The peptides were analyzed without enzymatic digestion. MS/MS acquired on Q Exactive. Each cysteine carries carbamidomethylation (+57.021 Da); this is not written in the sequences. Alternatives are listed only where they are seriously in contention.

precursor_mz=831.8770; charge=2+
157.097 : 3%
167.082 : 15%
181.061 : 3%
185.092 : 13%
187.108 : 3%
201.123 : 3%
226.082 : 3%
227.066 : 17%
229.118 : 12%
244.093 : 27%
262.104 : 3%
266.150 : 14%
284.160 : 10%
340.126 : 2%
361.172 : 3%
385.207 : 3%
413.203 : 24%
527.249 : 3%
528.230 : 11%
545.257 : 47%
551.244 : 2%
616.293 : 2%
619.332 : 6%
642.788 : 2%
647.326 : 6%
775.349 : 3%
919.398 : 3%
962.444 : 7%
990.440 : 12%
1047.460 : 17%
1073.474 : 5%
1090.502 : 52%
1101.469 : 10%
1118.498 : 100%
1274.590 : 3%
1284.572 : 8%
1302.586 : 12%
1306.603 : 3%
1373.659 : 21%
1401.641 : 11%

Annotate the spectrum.
262.10 y_2 +EN
361.17 y_3 +V
545.26 y_5 +PS
616.29 y_6 +A
1306.60 y_13
775.35 b_6
919.40 b_8 +GS
990.44 b_9 +A
1047.46 b_10 +G
1118.50 b_11 +A
1302.59 b_13 +PS
1401.64 b_14 +V
244.09 y_2-H2O
527.25 y_5-H2O
528.23 y_5-NH3
340.13 b_3-NH3
1101.47 b_11-NH3
551.24 b_11-NH3^2
1284.57 b_13-H2O
642.79 b_13-H2O^2
962.44 a_9
1090.50 a_11
1274.59 a_13
1373.66 a_14
157.10 internal PS-CO
167.08 internal PS-H2O
185.09 internal PS
187.11 internal SV
201.12 internal VE-CO
229.12 internal VE
266.15 internal PSV-H2O
284.16 internal PSV
413.20 internal PSVE

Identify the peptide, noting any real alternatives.
NNQDFRGSAGAPSVEN
Confidence: confident, 99%

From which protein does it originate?
Protein phosphatase 1A (Ppm1a, P49443, Mus musculus), residues 81 to 96.

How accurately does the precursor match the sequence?
Taking 831.8770 as the calculated m/z, the error equals 0.0 ppm.

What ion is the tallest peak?
Peak m/z 1118.498 -> b_11: the first 11 residues (NNQDFRGSAGA), charge 1+.

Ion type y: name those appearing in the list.
y2, y3, y5, y6 and y13.